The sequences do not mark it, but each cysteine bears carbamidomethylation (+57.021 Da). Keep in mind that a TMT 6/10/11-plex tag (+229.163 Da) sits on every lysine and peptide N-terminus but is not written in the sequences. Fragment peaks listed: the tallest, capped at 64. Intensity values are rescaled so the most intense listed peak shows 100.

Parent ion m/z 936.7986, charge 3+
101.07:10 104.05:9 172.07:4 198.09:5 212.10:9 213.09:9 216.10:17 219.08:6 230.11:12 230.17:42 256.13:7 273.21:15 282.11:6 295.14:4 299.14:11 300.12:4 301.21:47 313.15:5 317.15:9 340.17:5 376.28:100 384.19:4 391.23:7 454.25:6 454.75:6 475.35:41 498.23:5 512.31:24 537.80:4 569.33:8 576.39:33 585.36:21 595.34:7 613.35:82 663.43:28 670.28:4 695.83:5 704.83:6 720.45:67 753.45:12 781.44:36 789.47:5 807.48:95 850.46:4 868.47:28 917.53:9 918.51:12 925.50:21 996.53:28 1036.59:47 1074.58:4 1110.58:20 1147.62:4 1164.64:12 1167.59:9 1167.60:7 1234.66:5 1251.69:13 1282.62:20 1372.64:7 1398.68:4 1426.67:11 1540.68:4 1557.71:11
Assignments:
m/z 376.28: y1
m/z 807.48: y6
m/z 613.35: b4
m/z 720.45: y5
m/z 1036.59: y8
m/z 301.21: b1
m/z 230.17: whole tag
m/z 475.35: y2
m/z 781.44: b6
m/z 576.39: y3
m/z 663.43: y4
m/z 868.47: b7
m/z 996.53: b9
m/z 512.31: b3
m/z 585.36: a4
m/z 925.50: b8
m/z 1110.58: b10
m/z 1282.62: b12
m/z 216.10: int NT
m/z 273.21: a1
m/z 1251.69: y10
m/z 918.51: y7-NH3
m/z 753.45: a6
m/z 1164.64: y9
m/z 230.11: int QT
m/z 299.14: int SQT-H2O
m/z 1426.67: b14
m/z 101.07: immonium Q
m/z 317.15: int SQT
m/z 104.05: immonium M
m/z 212.10: int PN
m/z 917.53: y7-H2O
m/z 1167.60: b11
m/z 595.34: b4-H2O
m/z 256.13: int PAS
m/z 219.08: int SM
m/z 1234.66: y10-NH3
m/z 498.23: int PASGAN
m/z 198.09: int NT-H2O
m/z 789.47: y6-H2O
m/z 313.15: int PNT
m/z 295.14: int PNT-H2O
m/z 850.46: b7-H2O
m/z 1540.68: b15-NH3
m/z 384.19: int NTPA
m/z 172.07: int NG
m/z 1147.62: y9-NH3
Top hit: APNTPASGANGDGSMSQTQSGSTVK
ID confidence: confident, 99%
Modifications: only the fixed ones | Formula: C108[13C]8H192N32[15N]2O44S | Explained intensity: 91% | Source protein: Protease 1 (P15636) | Position in protein: 287-311 | Taxon: Achromobacter lyticus | Precursor neutral mass: 2807.374 Da

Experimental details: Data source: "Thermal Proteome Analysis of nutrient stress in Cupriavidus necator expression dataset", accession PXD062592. The sample derives from Cupriavidus necator H16. Recorded for this sample: strain: H16; material: cells. Peptides were generated by digestion with trypsin. The data come from Q Exactive. Fragment peaks have been charge-reduced to 1+ wherever their charge could be determined.